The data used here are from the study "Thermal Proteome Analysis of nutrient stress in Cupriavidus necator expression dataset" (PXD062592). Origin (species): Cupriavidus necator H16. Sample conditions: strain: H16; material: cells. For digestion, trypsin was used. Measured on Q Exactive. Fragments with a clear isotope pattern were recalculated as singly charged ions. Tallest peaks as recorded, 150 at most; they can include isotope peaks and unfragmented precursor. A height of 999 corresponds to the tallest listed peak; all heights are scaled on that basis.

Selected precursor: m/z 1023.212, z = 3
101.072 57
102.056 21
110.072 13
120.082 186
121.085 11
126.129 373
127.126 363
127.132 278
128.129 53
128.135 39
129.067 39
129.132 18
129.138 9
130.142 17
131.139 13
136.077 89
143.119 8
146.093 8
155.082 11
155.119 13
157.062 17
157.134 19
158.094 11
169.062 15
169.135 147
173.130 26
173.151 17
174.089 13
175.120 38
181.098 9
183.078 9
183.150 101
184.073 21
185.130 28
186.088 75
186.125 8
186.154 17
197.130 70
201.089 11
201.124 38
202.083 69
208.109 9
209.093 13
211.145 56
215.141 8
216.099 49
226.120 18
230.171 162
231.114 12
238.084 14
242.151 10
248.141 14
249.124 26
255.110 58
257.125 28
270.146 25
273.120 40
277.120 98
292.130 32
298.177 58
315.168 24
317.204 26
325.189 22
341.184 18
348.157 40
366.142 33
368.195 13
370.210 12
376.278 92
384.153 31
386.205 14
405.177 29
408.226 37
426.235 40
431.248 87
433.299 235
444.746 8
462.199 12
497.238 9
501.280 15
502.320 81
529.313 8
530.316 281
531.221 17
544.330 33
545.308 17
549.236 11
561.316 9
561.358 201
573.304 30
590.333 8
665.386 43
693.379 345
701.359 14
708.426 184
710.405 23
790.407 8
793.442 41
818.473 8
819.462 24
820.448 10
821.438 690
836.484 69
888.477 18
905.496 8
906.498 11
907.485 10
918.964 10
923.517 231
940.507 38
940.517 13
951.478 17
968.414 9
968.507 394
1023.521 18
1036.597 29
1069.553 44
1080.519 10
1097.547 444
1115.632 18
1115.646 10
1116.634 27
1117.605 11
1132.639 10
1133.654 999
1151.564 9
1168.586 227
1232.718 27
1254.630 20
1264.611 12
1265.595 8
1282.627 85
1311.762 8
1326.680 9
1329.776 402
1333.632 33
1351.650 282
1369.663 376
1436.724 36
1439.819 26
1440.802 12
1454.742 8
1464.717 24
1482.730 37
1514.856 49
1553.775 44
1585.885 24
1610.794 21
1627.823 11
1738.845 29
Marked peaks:
101.072,imm(Q)
102.056,imm(E)
120.082,imm(F)
121.085,imm(F) M+1
126.129,tag reporter
127.126,tag reporter
127.132,tag reporter
128.129,tag reporter
128.135,tag reporter
129.067,internal AG
129.132,tag reporter
129.138,tag reporter
130.142,tag reporter
131.139,tag reporter
136.077,imm(Y)
157.134,internal LA-CO
158.094,internal AN-CO
169.135,internal PV-CO
173.130,internal SL-CO
174.089,internal NS-CO
183.078,internal EA-H2O
183.150,internal PL-CO
184.073,internal NS-H2O
185.130,internal LA
186.088,internal AN
197.130,internal PV
201.089,internal EA
201.124,internal SL
202.083,internal NS
211.145,internal PL
216.099,internal SQ
226.120,internal QP
230.171,cleaved tag
242.151,internal LAG
249.124,internal FE-CO
255.110,internal ANS-H2O
257.125,internal AGQ
273.120,internal ANS
277.120,internal FE
292.130,internal YQ
298.177,internal PLS
315.168,internal NSL
317.204,b1
325.189,internal QPV
348.157,internal FEA
370.210,internal LAGQ
376.278,y1
386.205,internal ANSL
405.177,internal QFE
426.235,internal PLSQ
431.248,b2
433.299,y2
462.199,internal FEAN
502.320,a3
530.316,b3
544.330,y3-NH3
561.358,y3
573.304,internal PLSQF
665.386,y10++
693.379,b4
701.359,internal PLSQFQ
708.426,y4
793.442,y13++
819.462,y5-NH3
821.438,b5
836.484,y5
905.496,y6-H2O
906.498,y6-NH3
923.517,y6
940.507,a6
951.478,b6-NH3
968.507,b6
1036.597,y7
1069.553,a7
1080.519,b7-NH3
1097.547,b7
1115.632,y8-H2O
1116.634,y8-NH3
1133.654,y8
1151.564,b8-NH3
1168.586,b8
1232.718,y9
1254.630,a9
1264.611,b9-H2O
1265.595,b9-NH3
1282.627,b9
1311.762,y10-H2O
1329.776,y10
1351.650,b10-H2O
1369.663,b10
1439.819,y11-H2O
1440.802,y11-NH3
1454.742,a11
1464.717,b11-H2O
1482.730,b11
1514.856,y12
1553.775,b12
1585.885,y13
1610.794,b13
1738.845,b14
Candidates:
* (+229.16)-SNVYQFEANSLAGQPVPLSQFQGK(+229.16) - 99%
Modified residues: a TMT 6/10/11-plex tag on the N-terminus and a TMT 6/10/11-plex tag on K24
Calculated mass: 3066.6180 Da
Explained intensity: 93%
Backbone bonds with an ion: 23 of 23
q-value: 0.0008
Source protein: Glutathione peroxidase (H16_A3102, Q0K744)
Location: 2-25
Species: Cupriavidus necator
Neutral mass: 3066.614 Da
Residues the ladder does not order: none